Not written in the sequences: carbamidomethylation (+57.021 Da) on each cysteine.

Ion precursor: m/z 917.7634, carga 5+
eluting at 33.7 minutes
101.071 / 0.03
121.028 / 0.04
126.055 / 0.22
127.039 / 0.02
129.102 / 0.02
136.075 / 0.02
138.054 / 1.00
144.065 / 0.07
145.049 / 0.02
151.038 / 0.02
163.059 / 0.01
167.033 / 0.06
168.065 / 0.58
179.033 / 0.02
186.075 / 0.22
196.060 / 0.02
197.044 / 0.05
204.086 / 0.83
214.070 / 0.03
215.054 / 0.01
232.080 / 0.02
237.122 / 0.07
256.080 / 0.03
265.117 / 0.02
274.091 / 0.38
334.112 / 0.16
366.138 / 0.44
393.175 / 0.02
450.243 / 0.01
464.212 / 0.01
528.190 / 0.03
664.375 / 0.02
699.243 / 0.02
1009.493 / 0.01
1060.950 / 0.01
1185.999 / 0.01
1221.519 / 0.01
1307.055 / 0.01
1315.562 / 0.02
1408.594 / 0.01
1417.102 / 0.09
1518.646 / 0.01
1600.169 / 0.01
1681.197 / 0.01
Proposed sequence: TYQASYFYCDANHTEDTIQFR carrying about 1955 Da of N-glycan of unsettled composition, probable
Neutral mass: 4583.781 Da
Annotation:
101.071 / 0.03 <imm(Q)>
121.028 / 0.04 <?>
126.055 / 0.22 <?>
127.039 / 0.02 <?>
129.102 / 0.02 <?>
136.075 / 0.02 <imm(Y)>
138.054 / 1.00 <oxonium HexNAc fragment>
144.065 / 0.07 <oxonium HexNAc fragment>
145.049 / 0.02 <?>
151.038 / 0.02 <?>
163.059 / 0.01 <?>
167.033 / 0.06 <?>
168.065 / 0.58 <oxonium HexNAc-2H2O>
179.033 / 0.02 <?>
186.075 / 0.22 <oxonium HexNAc-H2O>
196.060 / 0.02 <?>
197.044 / 0.05 <?>
204.086 / 0.83 <oxonium HexNAc>
214.070 / 0.03 <?>
215.054 / 0.01 <?>
232.080 / 0.02 <?>
237.122 / 0.07 <a_2>
256.080 / 0.03 <?>
265.117 / 0.02 <b_2>
274.091 / 0.38 <oxonium NeuAc-H2O>
334.112 / 0.16 <?>
366.138 / 0.44 <oxonium HexHexNAc>
393.175 / 0.02 <b_3>
450.243 / 0.01 <y_3>
464.212 / 0.01 <b_4>
528.190 / 0.03 <oxonium Hex2HexNAc>
664.375 / 0.02 <y_5>
699.243 / 0.02 <?>
1009.493 / 0.01 <y_8>
1060.950 / 0.01 <?>
1185.999 / 0.01 <?>
1221.519 / 0.01 <?>
1307.055 / 0.01 <?>
1315.562 / 0.02 <Y0++>
1408.594 / 0.01 <?>
1417.102 / 0.09 <Y1++>
1518.646 / 0.01 <Y2++>
1600.169 / 0.01 <?>
1681.197 / 0.01 <?>

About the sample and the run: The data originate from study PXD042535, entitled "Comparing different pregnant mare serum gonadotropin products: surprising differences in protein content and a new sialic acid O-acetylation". The biological source of the sample is Equus caballus. 50 µg of each product digested by modified FASP (3K MWCO filter, DTT reduction, iodoacetamide alkylation) with trypsin or GluC for 16 h, C18 ZipTip desalting; LC-MS/MS on Q Exactive. The sample: material: pregnant mare serum gonadotropin product; product: company A. The digestion used trypsin. The data come from Q Exactive.